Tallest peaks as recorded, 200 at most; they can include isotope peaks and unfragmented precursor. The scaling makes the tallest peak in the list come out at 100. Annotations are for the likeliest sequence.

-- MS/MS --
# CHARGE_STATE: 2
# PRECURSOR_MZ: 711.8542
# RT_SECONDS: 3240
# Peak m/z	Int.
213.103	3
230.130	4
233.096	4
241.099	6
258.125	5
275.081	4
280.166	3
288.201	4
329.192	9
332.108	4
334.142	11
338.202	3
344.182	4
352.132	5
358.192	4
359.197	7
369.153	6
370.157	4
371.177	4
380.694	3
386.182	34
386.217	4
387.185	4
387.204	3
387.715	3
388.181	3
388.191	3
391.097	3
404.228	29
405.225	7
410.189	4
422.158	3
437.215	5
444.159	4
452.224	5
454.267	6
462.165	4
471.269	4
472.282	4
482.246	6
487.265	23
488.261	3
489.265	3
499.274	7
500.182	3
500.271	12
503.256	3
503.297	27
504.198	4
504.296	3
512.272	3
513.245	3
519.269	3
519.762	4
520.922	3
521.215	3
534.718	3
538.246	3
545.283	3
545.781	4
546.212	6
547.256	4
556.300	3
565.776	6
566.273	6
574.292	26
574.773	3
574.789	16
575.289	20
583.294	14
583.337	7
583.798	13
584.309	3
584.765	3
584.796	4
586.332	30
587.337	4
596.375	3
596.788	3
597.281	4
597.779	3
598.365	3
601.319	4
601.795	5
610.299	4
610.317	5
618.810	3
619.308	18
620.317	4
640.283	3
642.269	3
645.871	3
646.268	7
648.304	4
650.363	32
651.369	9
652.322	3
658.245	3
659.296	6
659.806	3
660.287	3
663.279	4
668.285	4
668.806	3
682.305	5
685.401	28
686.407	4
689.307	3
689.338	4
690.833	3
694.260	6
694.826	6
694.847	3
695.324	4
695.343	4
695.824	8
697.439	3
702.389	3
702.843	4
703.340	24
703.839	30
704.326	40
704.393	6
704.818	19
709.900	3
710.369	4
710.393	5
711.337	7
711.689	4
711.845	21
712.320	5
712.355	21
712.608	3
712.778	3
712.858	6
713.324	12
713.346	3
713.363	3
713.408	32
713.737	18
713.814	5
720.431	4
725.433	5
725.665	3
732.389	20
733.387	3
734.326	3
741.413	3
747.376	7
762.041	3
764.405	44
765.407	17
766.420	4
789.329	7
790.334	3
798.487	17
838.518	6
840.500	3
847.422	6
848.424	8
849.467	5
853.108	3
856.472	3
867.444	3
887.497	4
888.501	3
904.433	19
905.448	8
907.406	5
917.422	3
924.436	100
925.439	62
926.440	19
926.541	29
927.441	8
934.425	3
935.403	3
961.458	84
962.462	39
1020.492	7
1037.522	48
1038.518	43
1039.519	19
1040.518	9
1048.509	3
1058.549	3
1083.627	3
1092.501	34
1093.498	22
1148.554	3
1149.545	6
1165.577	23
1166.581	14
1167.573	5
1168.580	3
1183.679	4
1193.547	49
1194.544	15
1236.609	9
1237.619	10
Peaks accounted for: 404.23 is y3; 503.30 is y4; 650.36 is y5; 764.41 is y6; 924.44 is y7; 1037.52 is y8; 519.27 is y8++; 1165.58 is y9; 583.29 is y9++; 1236.61 is y10; 618.81 is y10++; 258.13 is b2; 386.18 is b3; 499.27 is b4; 659.30 is b5; 386.22 is y3-H2O; 387.20 is y3-NH3; 747.38 is y6-NH3; 907.41 is y7-NH3; 1020.49 is y8-NH3; 1148.55 is y9-NH3; 574.29 is y9-H2O++; 574.77 is y9-NH3++; 610.30 is y10-NH3++; 369.15 is b3-NH3; 482.25 is b4-NH3; 642.27 is b5-NH3; 230.13 is a2; 358.19 is a3; 471.27 is a4; 702.84 is parent-H2O++; 703.34 is parent-NH3++; 521.22 is int(C(+57.02)NFV); 387.19 is b3 isotope; 504.30 is y4 isotope; 574.79 is y9-H2O++ isotope; 575.29 is y9-H2O++ 2nd isotope; 583.80 is y9++ isotope; 651.37 is y5 isotope; 703.84 is parent-NH3++ isotope; 765.41 is y6 isotope; 925.44 is y7 isotope; 926.44 is y7 2nd isotope; 927.44 is y7 3rd isotope; 1038.52 is y8 isotope; 1039.52 is y8 2nd isotope; 1040.52 is y8 3rd isotope; 1166.58 is y9 isotope; 1237.62 is y10 isotope
First choice: WAQIC(+57.02)NFVQTR (confidence 99%)
Modified residues: carbamidomethylation on C5
Theoretical neutral mass: 1421.6874 Da
Bond coverage: 8 of 10
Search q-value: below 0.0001
Order taken from the database: Q9-R11

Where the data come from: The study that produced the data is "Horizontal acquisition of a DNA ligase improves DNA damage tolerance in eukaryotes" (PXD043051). Sampled organism(s): Adineta vaga. Digestion protease: trypsin. Run on timsTOF Pro.